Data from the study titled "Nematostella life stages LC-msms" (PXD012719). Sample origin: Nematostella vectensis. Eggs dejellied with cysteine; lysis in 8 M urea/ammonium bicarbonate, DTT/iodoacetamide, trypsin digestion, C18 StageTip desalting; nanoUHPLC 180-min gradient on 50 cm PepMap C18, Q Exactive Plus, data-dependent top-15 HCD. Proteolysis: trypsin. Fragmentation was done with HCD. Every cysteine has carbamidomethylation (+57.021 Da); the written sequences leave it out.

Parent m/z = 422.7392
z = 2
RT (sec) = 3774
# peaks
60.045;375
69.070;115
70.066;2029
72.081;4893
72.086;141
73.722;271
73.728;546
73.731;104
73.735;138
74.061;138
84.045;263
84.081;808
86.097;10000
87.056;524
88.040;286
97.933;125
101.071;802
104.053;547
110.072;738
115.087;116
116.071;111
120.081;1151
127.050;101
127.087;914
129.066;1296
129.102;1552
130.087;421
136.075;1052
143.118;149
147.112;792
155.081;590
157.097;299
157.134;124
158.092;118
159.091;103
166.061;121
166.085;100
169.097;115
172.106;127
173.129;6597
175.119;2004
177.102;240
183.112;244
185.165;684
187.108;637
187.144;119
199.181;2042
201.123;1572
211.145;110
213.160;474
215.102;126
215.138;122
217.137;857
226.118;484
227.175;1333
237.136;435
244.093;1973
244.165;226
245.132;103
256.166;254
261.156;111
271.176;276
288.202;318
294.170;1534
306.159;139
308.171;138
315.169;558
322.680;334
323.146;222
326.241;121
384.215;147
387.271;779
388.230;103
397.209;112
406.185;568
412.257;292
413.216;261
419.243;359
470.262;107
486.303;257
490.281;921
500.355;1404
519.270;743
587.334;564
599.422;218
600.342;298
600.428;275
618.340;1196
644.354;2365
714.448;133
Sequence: SLGPALMR
Estimated probability: 0.99
Alternatives: none close
Monoisotopic mass: 843.4637 Da; Mass error: +0.2 ppm; Intensity explained: 48%; Bonds covered: 6 of 7; Species: Nematostella vectensis; Precursor neutral mass: 843.464 Da
Peak annotations: 60.045 -> a1, 70.066 -> imm P, 86.097 -> imm L/I, 104.053 -> imm M, 127.087 -> internal GP-CO, 155.081 -> internal GP, 158.092 -> y1-NH3, 169.097 -> internal PA, 173.129 -> a2, 175.119 -> y1, 183.112 -> b2-H2O, 201.123 -> b2, 217.137 -> internal LM-CO, 226.118 -> internal GPA, 245.132 -> internal LM, 294.170 -> y5^2+, 306.159 -> y2, 322.680 -> y6^2+, 419.243 -> y3, 490.281 -> y4, 587.334 -> y5, 644.354 -> y6
Probable second peptide in the scan: AGDVLVIR, 2+, precursor 421.76. Ions: 129.066 -> b2, 244.093 -> b3, 288.202 -> y2, 387.271 -> y3, 500.355 -> y4, 599.422 -> y5, 714.448 -> y6